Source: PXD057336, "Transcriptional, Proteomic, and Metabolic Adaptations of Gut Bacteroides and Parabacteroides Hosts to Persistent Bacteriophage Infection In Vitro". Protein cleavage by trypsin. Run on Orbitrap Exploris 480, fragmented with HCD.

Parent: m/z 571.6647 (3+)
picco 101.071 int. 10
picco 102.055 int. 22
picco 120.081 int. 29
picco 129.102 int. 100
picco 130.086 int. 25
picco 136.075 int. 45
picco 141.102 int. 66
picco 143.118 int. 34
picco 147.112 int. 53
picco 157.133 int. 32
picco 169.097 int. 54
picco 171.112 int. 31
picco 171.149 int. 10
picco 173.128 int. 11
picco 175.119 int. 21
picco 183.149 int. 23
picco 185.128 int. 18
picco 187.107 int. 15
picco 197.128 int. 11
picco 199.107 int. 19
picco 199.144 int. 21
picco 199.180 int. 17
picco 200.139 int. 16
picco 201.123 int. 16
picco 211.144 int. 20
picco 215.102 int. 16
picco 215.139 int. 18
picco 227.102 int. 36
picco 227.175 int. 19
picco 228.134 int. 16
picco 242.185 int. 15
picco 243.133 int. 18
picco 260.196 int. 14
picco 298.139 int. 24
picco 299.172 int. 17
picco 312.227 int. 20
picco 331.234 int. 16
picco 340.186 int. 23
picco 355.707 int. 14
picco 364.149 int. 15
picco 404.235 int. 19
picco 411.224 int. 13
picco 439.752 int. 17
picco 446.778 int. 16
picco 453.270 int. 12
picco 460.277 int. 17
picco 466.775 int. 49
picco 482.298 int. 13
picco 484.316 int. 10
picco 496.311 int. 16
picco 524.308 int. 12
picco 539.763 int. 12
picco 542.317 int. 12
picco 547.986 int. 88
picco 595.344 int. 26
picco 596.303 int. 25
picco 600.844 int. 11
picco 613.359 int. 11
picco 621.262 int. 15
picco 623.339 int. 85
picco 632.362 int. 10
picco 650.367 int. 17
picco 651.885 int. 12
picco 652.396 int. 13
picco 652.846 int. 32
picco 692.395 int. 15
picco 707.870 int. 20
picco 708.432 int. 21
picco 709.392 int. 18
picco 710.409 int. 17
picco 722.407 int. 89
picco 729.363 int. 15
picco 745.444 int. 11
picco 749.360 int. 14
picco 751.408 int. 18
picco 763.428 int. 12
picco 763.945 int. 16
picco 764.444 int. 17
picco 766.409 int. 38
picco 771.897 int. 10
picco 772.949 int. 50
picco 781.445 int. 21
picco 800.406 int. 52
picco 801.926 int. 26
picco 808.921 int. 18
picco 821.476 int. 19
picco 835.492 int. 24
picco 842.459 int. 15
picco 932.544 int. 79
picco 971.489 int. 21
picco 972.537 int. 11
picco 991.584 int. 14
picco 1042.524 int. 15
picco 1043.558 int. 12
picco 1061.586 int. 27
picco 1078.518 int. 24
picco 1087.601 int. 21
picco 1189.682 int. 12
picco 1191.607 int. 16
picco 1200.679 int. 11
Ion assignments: [(147.112, "y1"), (260.196, "y2"), (331.234, "y3"), (460.277, "y4"), (623.339, "y5"), (722.407, "y6"), (835.492, "y7"), (932.544, "y8"), (466.775, "y8^2"), (1061.586, "y9"), (1189.682, "y10"), (595.344, "y10^2"), (651.885, "y11^2"), (708.432, "y12^2"), (772.949, "y13^2"), (821.476, "y14^2"), (547.986, "y14^3"), (169.097, "b2"), (298.139, "b3"), (411.224, "b4"), (524.308, "b5"), (652.396, "b6"), (781.445, "b7"), (439.752, "b8^2"), (991.584, "b9"), (129.102, "y1-H2O"), (130.086, "y1-NH3"), (242.185, "y2-H2O"), (763.945, "y13-H2O^2"), (763.428, "b7-H2O"), (141.102, "a2"), (496.311, "a5"), (157.133, "internal-AI-CO"), (183.149, "internal-PL-CO"), (185.128, "internal-AI"), (199.107, "internal-PE-CO"), (199.180, "internal-LL-CO"), (211.144, "internal-PL"), (215.139, "internal-EL-CO"), (227.102, "internal-PE"), (227.175, "internal-LL"), (243.133, "internal-EL"), (340.186, "internal-PEL"), (364.149, "internal-YEA"), (453.270, "internal-PELL"), (484.316, "internal-ELLK"), (710.409, "internal-PELLKE"), (102.055, "imm. E"), (136.075, "imm. Y"), (764.444, "y13-H2O^2 isotope")]
Putative peptide: APELLKEPLVYEAIK - very high
Molecular formula: C81H133N17O23
Theoretical neutral mass: 1711.9760 Da
Share of listed intensity explained: 62%
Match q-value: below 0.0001